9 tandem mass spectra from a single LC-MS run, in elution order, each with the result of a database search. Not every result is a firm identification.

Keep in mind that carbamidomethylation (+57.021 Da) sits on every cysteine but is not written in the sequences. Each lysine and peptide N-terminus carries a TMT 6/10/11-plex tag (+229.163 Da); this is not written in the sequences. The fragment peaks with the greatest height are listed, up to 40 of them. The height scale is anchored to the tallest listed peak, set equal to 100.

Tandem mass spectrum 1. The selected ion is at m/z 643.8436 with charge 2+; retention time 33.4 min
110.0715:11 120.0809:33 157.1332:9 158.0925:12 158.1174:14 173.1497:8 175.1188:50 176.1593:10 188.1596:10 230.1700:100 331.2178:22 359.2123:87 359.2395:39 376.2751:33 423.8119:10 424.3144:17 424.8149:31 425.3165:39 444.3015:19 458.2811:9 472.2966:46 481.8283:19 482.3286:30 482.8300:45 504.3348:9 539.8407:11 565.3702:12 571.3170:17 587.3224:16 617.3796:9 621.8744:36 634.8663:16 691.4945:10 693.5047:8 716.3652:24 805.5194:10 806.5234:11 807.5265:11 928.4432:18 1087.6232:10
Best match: EVEEPDALR
ID confidence: fairly high, 85%
Other candidates: something unlisted [very low, 15%]
Modified residues: only the fixed ones
Formula: C52[13C]4H92N13[15N]O20
Error: +0.7 ppm
Share of listed intensity explained: 42%
Interpreted peaks: y_1-NH3 = 158.0925, y_1 = 175.1188, tag ion = 230.1700, a_1 = 331.2178, b_1 = 359.2123, y_3 = 359.2395, b_2 = 458.2811, y_5 = 571.3170, b_3 = 587.3224, b_4 = 716.3652, b_6 = 928.4432

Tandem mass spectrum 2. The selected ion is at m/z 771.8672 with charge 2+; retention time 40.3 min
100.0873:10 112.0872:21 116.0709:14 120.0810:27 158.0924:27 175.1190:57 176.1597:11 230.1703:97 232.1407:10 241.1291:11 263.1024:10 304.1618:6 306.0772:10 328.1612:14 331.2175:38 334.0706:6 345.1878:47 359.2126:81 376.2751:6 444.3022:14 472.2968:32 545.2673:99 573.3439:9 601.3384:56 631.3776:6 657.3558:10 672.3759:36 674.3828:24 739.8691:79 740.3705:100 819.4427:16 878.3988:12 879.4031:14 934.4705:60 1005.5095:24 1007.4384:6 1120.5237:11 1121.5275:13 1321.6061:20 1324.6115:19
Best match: EIEAFDAESM[Oxidation]R
ID confidence: low, 50%
Other candidates: EIEAFDSESMR [low, 40%]
More than one peptide fits the precursor and some of the fragments.
Interpreted peaks for the leading candidate: R-NH3 immonium = 112.0872, F immonium = 120.0810, y_1-NH3 = 158.0924, y_1 = 175.1190, tag ion = 230.1703, int(FD) = 263.1024, a_1 = 331.2175, y_3-CH4SO = 345.1878, b_1 = 359.2126, a_2 = 444.3022, b_2 = 472.2968, y_5-CH4SO = 545.2673, a_3 = 573.3439, b_3 = 601.3384, b_4 = 672.3759, prec-CH4SO++ = 739.8691, prec-CH4SO++ isotope = 740.3705, b_5 = 819.4427, y_8-CH4SO = 878.3988, b_6 = 934.4705, b_7 = 1005.5095, y_9-CH4SO = 1007.4384, y_10-CH4SO = 1120.5237, y_10-CH4SO isotope = 1121.5275

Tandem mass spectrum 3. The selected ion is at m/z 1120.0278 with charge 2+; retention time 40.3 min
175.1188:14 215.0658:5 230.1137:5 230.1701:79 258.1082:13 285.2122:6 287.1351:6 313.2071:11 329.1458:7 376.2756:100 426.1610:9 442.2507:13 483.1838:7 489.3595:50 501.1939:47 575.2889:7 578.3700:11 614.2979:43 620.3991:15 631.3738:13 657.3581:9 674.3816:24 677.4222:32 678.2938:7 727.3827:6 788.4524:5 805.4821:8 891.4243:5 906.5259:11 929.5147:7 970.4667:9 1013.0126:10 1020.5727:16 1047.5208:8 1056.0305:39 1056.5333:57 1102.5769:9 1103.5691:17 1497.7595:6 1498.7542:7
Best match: M[Oxidation]EGDLNEM[Oxidation]EIQLSQANR
ID confidence: fairly high, 90%
Modified residues: oxidation on M1 and oxidation on M8
Formula: C87[13C]4H152N25[15N]O35S2
Error: -2.2 ppm
Share of listed intensity explained: 26%
Interpreted peaks: y_1 = 175.1188, tag ion = 230.1701, b_2-CH4SO = 442.2507, y_5 = 575.2889, b_4-CH4SO = 614.2979, b_4 = 678.2938, b_5-CH4SO = 727.3827, y_8 = 929.5147, b_7-CH4SO = 970.4667, y_13-CH4SO = 1497.7595, y_13-CH4SO isotope = 1498.7542

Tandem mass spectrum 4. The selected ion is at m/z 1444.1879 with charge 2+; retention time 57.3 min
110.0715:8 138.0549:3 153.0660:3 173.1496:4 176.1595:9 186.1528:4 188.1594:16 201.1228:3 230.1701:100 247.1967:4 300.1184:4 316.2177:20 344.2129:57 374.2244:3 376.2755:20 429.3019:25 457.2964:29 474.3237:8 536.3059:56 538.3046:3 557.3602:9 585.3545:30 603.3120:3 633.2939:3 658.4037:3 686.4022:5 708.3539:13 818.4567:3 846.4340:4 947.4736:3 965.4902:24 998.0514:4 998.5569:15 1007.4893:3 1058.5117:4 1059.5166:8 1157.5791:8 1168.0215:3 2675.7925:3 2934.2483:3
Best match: NLQTCM[Oxidation]EVLEALCDGSLGDCK
ID confidence: fairly high, 90%
Modified residues: oxidation on M6
Formula: C112[13C]8H201N29[15N]2O42S4
Error: -0.9 ppm
Share of listed intensity explained: 78%
Interpreted peaks: int(SL) = 201.1228, tag ion = 230.1701, a_1 = 316.2177, b_1 = 344.2129, y_1 = 376.2755, a_2 = 429.3019, b_2 = 457.2964, y_2 = 536.3059, a_3 = 557.3602, b_3 = 585.3545, a_4 = 658.4037, b_4 = 686.4022, y_4 = 708.3539, b_5 = 846.4340, y_7-H2O = 947.4736, y_7 = 965.4902, b_7-CH4SO = 1058.5117, b_8-CH4SO = 1157.5791

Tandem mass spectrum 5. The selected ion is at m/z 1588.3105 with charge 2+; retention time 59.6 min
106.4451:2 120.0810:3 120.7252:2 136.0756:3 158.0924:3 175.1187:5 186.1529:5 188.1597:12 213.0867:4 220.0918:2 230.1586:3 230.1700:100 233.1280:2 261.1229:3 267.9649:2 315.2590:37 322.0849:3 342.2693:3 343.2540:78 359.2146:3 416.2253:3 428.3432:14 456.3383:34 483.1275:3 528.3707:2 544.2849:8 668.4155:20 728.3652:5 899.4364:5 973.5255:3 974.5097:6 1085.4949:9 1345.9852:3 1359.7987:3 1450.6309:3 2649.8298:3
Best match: LIPDTPYSVNIVALYSDGEGNPSPSQGR
ID confidence: fairly high, 90%
Modified residues: only the fixed ones
Formula: C137[13C]4H220N35[15N]O47
Error: +0.9 ppm
Share of listed intensity explained: 84%
Interpreted peaks: Y immonium = 136.0756, y_1-NH3 = 158.0924, y_1 = 175.1187, int(PD) = 213.0867, tag ion = 230.1700, int(PY-CO) = 233.1280, int(PY) = 261.1229, a_1 = 315.2590, b_1 = 343.2540, a_2 = 428.3432, b_2 = 456.3383, y_5 = 544.2849, b_4 = 668.4155, y_7 = 728.3652, y_9 = 899.4364, y_11 = 1085.4949, y_14 = 1450.6309

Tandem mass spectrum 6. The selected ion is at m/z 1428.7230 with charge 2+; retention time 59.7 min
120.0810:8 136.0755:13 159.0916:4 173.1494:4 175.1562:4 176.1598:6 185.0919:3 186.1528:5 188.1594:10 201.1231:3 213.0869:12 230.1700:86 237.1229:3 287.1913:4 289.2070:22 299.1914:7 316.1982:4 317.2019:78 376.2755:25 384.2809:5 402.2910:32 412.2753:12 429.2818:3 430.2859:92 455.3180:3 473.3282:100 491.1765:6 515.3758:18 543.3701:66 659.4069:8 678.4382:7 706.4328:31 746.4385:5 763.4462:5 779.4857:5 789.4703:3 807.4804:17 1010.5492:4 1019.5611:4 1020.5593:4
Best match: SLIYTPDYDSFSLDTYSWPK
ID confidence: high, 99%
Modified residues: only the fixed ones
Formula: C129[13C]8H196N24[15N]2O40
Error: +0.1 ppm
Share of listed intensity explained: 92%
Interpreted peaks: F immonium = 120.0810, Y immonium = 136.0755, W immonium = 159.0916, int(PD-CO) = 185.0919, int(SL) = 201.1231, int(PD) = 213.0869, tag ion = 230.1700, a_1 = 289.2070, b_1 = 317.2019, y_1 = 376.2755, a_2 = 402.2910, b_2-H2O = 412.2753, b_2 = 430.2859, y_2-H2O = 455.3180, y_2 = 473.3282, int(PDYD) = 491.1765, a_3 = 515.3758, b_3 = 543.3701, y_3 = 659.4069, a_4 = 678.4382, b_4 = 706.4328, y_4 = 746.4385, a_5 = 779.4857, b_5-H2O = 789.4703, b_5 = 807.4804, y_6 = 1010.5492, b_7 = 1019.5611, b_7 isotope = 1020.5593

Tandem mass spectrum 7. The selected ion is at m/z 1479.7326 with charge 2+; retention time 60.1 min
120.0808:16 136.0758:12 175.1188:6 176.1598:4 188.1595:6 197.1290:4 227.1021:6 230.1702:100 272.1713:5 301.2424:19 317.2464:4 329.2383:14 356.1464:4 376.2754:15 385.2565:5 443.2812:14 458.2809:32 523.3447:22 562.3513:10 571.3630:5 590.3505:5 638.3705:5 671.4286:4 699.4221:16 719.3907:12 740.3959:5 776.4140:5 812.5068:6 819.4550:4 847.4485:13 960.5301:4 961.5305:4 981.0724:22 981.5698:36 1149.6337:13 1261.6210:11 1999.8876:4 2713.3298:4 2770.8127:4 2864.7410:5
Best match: VNFEGALFSGYAPDGGLYMPEELPR
ID confidence: high, 99%
Modified residues: only the fixed ones
Formula: C133[13C]4H201N30[15N]O40S
Error: +1.2 ppm
Share of listed intensity explained: 55%
Interpreted peaks: F immonium = 120.0808, Y immonium = 136.0758, y_1 = 175.1188, tag ion = 230.1702, y_2 = 272.1713, a_1 = 301.2424, b_1 = 329.2383, int(PEE) = 356.1464, y_3 = 385.2565, b_2 = 443.2812, a_3 = 562.3513, b_3 = 590.3505, b_4 = 719.3907, y_6 = 740.3959, b_5 = 776.4140, a_6 = 819.4550, b_6 = 847.4485, b_7 = 960.5301, b_7 isotope = 961.5305, y_11 = 1261.6210

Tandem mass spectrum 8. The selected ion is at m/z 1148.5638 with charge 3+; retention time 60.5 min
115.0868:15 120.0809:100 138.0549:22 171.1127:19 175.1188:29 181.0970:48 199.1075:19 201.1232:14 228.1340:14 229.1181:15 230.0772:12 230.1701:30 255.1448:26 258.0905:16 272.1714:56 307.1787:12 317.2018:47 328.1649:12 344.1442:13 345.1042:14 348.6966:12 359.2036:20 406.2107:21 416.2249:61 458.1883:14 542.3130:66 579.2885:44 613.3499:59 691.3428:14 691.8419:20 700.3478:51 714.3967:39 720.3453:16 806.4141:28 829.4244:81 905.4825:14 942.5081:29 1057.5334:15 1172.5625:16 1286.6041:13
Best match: SPQATDLDDNLGFLPTFGPCYVNLYGSPR
ID confidence: high, 99%
Modified residues: only the fixed ones
Formula: C152[13C]4H232N37[15N]O48S
Error: -0.3 ppm
Share of listed intensity explained: 83%
Interpreted peaks: F immonium = 120.0809, int(LG) = 171.1127, y_1 = 175.1188, int(PT-H2O) = 181.0970, int(PT) = 199.1075, int(DL-CO) = 201.1232, int(NL) = 228.1340, int(DL) = 229.1181, int(DN) = 230.0772, tag ion = 230.1701, y_2-NH3 = 255.1448, int(PC) = 258.0905, y_2 = 272.1714, b_1 = 317.2018, int(DLD) = 344.1442, int(DDN) = 345.1042, y_3 = 359.2036, y_4 = 416.2249, int(LDDN) = 458.1883, b_3 = 542.3130, y_5 = 579.2885, b_4 = 613.3499, b_5 = 714.3967, y_7 = 806.4141, b_6 = 829.4244, y_8 = 905.4825, b_7 = 942.5081, b_8 = 1057.5334, b_9 = 1172.5625, b_10 = 1286.6041

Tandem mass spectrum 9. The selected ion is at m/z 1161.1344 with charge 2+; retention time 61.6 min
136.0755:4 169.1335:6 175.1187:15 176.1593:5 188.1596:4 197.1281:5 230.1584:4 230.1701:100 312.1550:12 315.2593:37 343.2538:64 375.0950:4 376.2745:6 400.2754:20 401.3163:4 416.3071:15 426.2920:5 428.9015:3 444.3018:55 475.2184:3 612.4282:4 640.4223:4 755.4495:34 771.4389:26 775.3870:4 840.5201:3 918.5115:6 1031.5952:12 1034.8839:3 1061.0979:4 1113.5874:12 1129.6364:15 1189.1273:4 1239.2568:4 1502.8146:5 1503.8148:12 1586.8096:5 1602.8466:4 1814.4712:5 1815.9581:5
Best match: LTPVDYLLGVADLTGELM[Oxidation]R
ID confidence: fairly high, 90%
Modified residues: oxidation on M18
Formula: C101[13C]4H174N23[15N]O32S
Error: -0.4 ppm
Share of listed intensity explained: 78%
Interpreted peaks: Y immonium = 136.0755, int(PV-CO) = 169.1335, y_1 = 175.1187, int(PV) = 197.1281, tag ion = 230.1701, int(PVD) = 312.1550, a_1 = 315.2593, b_1 = 343.2538, a_2 = 416.3071, b_2-H2O = 426.2920, b_2 = 444.3018, int(PVDY) = 475.2184, a_4 = 612.4282, b_4 = 640.4223, b_5 = 755.4495, y_7-CH4SO = 771.4389, b_6 = 918.5115, b_7 = 1031.5952, y_11-CH4SO = 1113.5874, y_14-CH4SO = 1502.8146

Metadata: Sample origin: Mus musculus. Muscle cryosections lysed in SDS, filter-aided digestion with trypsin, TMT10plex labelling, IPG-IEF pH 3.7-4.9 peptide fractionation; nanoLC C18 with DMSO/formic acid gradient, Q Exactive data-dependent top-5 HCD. The sample: strain: C57BL/6 background; material: tibialis anterior muscle; health: mixed: healthy and Duchenne muscular dystrophy models; time: 16 weeks of age; multiplexed genotypes: wild type, mdx, mdx52 (3 mice each); fraction: IEF fraction 13. The digest was prepared with trypsin. Run on Q Exactive, fragmented with HCD.